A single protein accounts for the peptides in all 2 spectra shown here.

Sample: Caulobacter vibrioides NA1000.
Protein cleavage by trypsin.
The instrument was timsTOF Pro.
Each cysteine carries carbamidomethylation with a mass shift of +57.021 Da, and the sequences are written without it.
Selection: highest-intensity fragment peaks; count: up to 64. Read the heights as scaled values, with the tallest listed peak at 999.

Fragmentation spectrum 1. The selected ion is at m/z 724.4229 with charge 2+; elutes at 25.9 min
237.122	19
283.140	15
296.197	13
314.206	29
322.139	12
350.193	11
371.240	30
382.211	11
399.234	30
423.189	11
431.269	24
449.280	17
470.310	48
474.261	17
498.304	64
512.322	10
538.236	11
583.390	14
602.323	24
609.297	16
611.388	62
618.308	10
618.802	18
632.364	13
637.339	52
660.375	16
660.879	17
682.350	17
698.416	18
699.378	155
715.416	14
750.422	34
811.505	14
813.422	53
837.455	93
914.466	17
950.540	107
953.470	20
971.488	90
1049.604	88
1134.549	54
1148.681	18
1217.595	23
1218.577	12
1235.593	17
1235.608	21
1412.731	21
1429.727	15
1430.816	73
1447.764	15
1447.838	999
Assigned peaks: y5 at 637.339, y6 at 750.422, y7 at 837.455, y8 at 950.540, y9 at 1049.604, y10 at 1148.681, y12^2+ at 660.375, b4 at 399.234, b5 at 498.304, b6 at 611.388, b7 at 698.416, b8 at 811.505, b3-NH3 at 283.140, b4-NH3 at 382.211, a4 at 371.240, a5 at 470.310, a6 at 583.390, prec-H2O^2+ at 715.416, prec at 1447.838, y12^2+ 13C at 660.879
Suggested sequence: KGNVVLSLGYNKR
Est. probability: 99%
Probably co-isolated: LVTYGTNPQAEVR, 2+, precursor 724.38. Ions: b3 at 314.206, y5 at 602.323, y6 at 699.378, y7 at 813.422, y8 at 914.466, y9 at 971.488, y10 at 1134.549, y11 at 1235.593

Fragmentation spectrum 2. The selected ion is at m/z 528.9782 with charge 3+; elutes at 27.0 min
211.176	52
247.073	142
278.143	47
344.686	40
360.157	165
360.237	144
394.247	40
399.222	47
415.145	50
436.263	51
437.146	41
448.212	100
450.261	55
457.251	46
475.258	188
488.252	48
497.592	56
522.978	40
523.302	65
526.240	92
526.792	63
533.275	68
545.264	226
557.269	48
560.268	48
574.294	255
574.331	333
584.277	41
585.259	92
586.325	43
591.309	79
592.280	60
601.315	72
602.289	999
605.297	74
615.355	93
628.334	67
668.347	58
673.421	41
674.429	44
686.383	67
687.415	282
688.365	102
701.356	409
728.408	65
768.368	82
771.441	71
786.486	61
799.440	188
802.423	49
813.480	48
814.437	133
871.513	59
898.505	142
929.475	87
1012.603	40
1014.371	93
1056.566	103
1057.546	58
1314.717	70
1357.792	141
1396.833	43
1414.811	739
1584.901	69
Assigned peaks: y3 at 360.237, y4 at 475.258, y5 at 574.331, y6 at 687.415, y7 at 786.486, y12 at 1357.792, y13 at 1414.811, b8 at 799.440, b9 at 898.505, y4-H2O at 457.251, b7-H2O at 668.347, prec-H2O^3+ at 522.978, prec-NH3^3+ at 523.302
Suggested sequence: GLGSNRTLVLVDGKR
Est. probability: 99%

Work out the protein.
TonB-dependent receptor (CCNA_02910, A0A0H3CBS1).

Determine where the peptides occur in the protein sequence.
GLGSNRTLVLVDGKR (107-121), KGNVVLSLGYNKR (206-218).

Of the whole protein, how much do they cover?
They cover 28 of 979 residues (3%).